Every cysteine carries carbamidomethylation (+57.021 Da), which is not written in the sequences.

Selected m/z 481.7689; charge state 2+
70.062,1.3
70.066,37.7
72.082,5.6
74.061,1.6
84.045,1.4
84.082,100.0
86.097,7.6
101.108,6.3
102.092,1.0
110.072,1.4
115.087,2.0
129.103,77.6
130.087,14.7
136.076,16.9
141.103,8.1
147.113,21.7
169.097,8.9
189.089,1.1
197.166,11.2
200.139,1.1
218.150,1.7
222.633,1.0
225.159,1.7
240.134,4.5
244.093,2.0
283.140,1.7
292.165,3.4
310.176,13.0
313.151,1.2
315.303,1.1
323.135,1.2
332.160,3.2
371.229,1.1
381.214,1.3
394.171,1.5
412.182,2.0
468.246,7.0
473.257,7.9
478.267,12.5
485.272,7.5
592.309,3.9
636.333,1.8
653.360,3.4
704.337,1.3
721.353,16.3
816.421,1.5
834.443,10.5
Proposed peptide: KEINAM(+15.99)LK 70%; EQKVPAYK 10%
Another sequence also explains some of the peaks.
Observed mass: 961.523 Da
Ions assigned for the first candidate:
imm E-H2O: 84.05
imm K-NH3: 84.08
imm L/I: 86.10
a1: 101.11
y1-H2O: 129.10
y1-NH3: 130.09
y1: 147.11
b2-H2O: 240.13
b3: 371.23
b4-NH3: 468.25
precursor-NH3(2+): 473.26
y4: 478.27
b4: 485.27
y5: 592.31
b7: 816.42
y7: 834.44

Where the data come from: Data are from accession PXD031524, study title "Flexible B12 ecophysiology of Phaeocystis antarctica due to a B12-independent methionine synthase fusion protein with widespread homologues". Organism of origin: Phaeocystis antarctica. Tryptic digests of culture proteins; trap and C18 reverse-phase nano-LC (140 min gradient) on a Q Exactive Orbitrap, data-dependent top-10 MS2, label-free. The protein sample was treated with trypsin for digestion. Instrument: Q Exactive.